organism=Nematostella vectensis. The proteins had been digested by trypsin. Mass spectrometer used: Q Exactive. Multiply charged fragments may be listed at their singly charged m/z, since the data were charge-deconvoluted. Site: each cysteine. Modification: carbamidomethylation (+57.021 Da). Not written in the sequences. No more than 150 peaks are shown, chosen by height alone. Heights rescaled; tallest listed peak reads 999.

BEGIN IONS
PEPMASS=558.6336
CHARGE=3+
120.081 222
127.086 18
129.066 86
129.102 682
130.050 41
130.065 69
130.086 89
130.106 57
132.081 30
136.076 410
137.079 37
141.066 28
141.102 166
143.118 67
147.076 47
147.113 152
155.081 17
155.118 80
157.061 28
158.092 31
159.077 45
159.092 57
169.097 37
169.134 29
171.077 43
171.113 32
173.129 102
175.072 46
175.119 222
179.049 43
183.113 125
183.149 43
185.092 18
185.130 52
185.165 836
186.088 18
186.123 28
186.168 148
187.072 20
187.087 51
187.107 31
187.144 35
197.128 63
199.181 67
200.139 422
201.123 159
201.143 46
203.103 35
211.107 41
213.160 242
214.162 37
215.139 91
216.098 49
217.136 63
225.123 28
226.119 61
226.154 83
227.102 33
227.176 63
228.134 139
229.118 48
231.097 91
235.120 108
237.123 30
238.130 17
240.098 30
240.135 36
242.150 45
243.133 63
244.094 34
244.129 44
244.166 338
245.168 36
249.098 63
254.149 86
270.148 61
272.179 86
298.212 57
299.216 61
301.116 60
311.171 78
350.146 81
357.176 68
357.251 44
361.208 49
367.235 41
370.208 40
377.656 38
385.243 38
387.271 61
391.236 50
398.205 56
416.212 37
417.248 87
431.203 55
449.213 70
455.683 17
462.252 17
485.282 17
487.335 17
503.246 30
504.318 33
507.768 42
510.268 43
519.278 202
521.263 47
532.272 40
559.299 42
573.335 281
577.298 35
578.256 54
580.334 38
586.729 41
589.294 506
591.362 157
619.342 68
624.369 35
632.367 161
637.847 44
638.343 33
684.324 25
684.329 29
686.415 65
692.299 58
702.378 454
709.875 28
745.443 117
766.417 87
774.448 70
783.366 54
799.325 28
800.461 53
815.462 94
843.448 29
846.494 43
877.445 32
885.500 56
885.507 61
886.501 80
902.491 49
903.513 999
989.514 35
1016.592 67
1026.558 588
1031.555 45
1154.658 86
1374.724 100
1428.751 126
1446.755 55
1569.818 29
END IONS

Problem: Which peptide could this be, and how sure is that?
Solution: NLEYKPENLGEVLR
Reliability: secure, 99%
Other possibilities: none close

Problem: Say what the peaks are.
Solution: Y immonium at 136.076, Y immonium iso1 at 137.079, y1-NH3+ at 158.092, y1+ at 175.119, a2+ at 200.139, a2+ iso1 at 201.143, b2-NH3+ at 211.107, b2+ at 228.134, b3+ at 357.176, y3+ at 387.271, y5+ at 573.335, y6+ at 686.415, y7+ at 800.461, y9+ at 1026.558, y10+ at 1154.658, y12-H2O+ at 1428.751, y12+ at 1446.755

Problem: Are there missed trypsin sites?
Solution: Zero missed sites.

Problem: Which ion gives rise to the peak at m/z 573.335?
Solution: Ion y5+ is the peak at m/z 573.335: the last 5 residues (GEVLR), charge 1+.